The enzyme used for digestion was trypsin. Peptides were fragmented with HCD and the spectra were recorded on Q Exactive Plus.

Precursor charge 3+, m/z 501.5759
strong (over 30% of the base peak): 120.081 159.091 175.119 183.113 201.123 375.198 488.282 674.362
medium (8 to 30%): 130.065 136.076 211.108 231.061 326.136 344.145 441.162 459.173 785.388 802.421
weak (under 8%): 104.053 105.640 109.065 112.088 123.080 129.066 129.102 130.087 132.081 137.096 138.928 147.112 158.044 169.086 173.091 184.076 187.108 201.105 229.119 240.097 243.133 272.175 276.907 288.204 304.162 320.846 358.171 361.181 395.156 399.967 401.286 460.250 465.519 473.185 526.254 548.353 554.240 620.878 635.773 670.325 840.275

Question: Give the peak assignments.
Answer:
y3: 375.198
imm. W: 159.091
y4: 488.282
y1: 175.119
y5: 674.362
a2: 201.123
b4-H2O: 441.162
internal-DD: 231.061
b2-H2O: 211.108
y6: 802.421
y6-NH3: 785.388
b4: 459.173
b3-H2O: 326.136
b3: 344.145
y2: 304.162
internal-LE: 243.133
y3-NH3: 358.171
b2: 229.119
internal-DDLE: 473.185
imm. R-NH3: 112.088

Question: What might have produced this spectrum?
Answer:
1) EVDDLEQWIAER | 0.99

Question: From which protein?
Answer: Spectrin beta chain, non-erythrocytic 1 (Sptbn1, Q62261), residues 1706 to 1717.

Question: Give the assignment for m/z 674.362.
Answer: m/z 674.362 represents y5, namely the last 5 residues (WIAER), charge 1+.

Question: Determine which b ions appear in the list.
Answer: b2, b3 and b4.